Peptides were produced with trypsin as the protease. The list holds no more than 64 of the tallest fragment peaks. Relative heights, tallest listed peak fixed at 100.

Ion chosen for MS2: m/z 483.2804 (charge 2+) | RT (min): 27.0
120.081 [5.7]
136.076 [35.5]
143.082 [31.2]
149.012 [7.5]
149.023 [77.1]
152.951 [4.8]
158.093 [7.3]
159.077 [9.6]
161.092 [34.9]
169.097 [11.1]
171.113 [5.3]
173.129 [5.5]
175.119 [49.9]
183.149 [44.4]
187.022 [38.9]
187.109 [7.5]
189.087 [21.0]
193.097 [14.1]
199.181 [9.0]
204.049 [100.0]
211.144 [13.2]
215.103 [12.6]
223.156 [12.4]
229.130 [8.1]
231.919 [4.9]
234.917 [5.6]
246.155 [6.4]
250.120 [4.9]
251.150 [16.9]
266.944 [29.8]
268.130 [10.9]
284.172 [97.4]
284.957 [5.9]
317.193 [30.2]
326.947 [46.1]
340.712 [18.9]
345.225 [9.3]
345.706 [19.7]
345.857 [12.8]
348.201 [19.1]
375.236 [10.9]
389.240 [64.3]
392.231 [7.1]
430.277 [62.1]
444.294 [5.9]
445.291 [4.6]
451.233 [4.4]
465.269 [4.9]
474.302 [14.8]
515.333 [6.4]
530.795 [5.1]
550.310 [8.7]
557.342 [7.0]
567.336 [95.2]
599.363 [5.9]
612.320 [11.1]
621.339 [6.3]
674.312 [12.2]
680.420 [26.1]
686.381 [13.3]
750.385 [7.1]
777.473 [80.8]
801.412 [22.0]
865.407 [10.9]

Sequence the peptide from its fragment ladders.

The 2+ precursor at m/z 483.2804 corresponds to a neutral mass of 964.546 Da.

With water plus a proton (19.018) as the starting point, the y ladder from the C-terminus reads:
y1 175.119: +156.101 = R
y2 246.155: +71.036 = A
y3 317.193: +71.038 = A
y4 430.277: +113.084 = L/I
y5 567.336: +137.059 = H
y6 680.420: +113.084 = L/I
y7 777.473: +97.053 = P
MH+ - last y ion: 188.08 = maybe G + M, or S + T; order not shown

Putting the steps together: <gap 188.08>PLHLAAR. This is not a full sequence. Mass does not tell L from I, so L stands for either.

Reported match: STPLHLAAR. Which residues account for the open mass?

188.08 = ST (calculated 188.080)
Whole peptide: calculated 964.545 Da, measured 964.546.

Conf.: confident
Ions assigned: 143.082 (int(AA)), 158.093 (y1-NH3), 161.092 (a2), 175.119 (y1), 183.149 (int(PL-CO)), 189.087 (b2), 211.144 (int(PL)), 223.156 (int(LH-CO)), 229.130 (y2-NH3), 246.155 (y2), 251.150 (int(LH)), 268.130 (b3-H2O), 284.172 (y5 2+), 317.193 (y3), 340.712 (y6 2+), 348.201 (int(PLH)), 389.240 (y7 2+), 430.277 (y4), 550.310 (y5-NH3), 567.336 (y5), 680.420 (y6), 777.473 (y7)